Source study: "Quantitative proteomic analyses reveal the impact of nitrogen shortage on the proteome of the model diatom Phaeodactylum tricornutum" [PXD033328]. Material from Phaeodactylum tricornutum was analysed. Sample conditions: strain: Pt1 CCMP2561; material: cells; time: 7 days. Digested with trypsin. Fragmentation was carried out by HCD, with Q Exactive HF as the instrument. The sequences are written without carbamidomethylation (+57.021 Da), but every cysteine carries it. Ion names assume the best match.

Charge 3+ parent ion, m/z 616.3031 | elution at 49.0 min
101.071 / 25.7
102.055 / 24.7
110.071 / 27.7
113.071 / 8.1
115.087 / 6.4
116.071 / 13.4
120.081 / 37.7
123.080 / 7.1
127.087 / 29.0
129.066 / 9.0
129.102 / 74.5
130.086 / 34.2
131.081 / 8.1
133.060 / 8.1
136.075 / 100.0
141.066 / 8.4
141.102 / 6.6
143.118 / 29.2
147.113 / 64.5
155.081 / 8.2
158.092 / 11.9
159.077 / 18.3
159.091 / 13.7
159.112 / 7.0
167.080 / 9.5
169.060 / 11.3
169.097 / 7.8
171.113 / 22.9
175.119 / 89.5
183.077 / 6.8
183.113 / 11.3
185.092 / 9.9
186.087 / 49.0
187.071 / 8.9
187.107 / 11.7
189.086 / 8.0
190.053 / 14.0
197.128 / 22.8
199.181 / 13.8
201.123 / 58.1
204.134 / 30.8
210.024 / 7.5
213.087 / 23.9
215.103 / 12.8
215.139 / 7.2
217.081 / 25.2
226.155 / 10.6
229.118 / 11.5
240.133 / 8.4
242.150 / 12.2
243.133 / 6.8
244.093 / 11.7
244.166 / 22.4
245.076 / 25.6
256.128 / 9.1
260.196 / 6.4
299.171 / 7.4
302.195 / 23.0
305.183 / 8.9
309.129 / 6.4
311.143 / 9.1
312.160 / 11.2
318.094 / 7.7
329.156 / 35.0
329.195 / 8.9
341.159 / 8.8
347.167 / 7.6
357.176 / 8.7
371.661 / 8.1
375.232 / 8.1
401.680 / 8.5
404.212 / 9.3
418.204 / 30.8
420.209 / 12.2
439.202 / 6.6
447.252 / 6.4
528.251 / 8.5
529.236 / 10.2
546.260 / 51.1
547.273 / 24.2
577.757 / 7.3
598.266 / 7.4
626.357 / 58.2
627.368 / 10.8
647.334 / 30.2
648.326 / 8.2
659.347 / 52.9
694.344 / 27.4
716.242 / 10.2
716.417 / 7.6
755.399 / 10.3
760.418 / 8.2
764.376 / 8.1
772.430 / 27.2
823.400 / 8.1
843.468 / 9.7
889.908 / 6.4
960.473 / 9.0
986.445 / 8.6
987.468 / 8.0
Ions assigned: 101.071 imm(Q), 102.055 imm(E), 158.092 a2, 169.060 b2-NH3, 175.119 y1, 186.087 b2, 244.093 internal AGD, 299.171 b3, 329.156 y3-H2O, 347.167 y3, 418.204 y4, 528.251 y5-H2O, 529.236 y5-NH3, 546.260 y5, 659.347 y6, 755.399 y7-NH3, 772.430 y7, 843.468 y8
Proposed sequence: GQIEM[Oxidation]VNDTALIQAGDR (firm)
Calculated mass: 1845.8891 Da
Mass error: -0.9 ppm
Matched intensity: 26%
Species: Phaeodactylum tricornutum
Neutral mass: 1845.887 Da